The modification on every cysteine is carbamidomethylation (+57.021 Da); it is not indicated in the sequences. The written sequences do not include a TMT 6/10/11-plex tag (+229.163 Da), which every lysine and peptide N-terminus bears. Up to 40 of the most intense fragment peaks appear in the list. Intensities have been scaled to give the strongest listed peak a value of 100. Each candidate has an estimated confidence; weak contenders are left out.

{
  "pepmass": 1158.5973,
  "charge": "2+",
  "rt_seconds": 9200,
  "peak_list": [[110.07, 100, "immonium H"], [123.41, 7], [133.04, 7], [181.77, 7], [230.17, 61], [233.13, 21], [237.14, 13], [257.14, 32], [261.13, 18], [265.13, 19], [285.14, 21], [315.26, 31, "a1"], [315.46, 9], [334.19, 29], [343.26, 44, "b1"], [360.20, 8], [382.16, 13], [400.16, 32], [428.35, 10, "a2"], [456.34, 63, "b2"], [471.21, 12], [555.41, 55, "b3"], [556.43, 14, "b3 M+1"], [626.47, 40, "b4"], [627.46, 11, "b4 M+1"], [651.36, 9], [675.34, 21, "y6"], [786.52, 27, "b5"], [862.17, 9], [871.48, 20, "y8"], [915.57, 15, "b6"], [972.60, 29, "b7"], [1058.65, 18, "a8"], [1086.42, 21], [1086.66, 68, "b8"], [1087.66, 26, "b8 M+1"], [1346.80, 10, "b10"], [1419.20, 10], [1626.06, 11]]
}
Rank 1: IIVACEGNPYVPVHFDASV 99%
Modified residues: only the fixed ones; Molecular formula: C103[13C]4H163N24[15N]O30S; Mass error: -1.0 ppm; Neutral mass: 2315.180 Da; Specificity: one end was not made by the enzyme; Order not fixed by the main ion series: P9-Y10, P12-V13, H14-V19

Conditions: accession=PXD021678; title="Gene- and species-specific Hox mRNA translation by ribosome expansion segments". The sample is from Mus musculus. Sample conditions: strain: FVB; material: embryo lysate; time: embryonic day 11.5; extract: 4xS1m aptamer RNA pulldown, RNase A eluate. Digest: trypsin. How were the spectra acquired? On LTQ Orbitrap Elite, using HCD. Fragment m/z values are accurate only to about 0.5.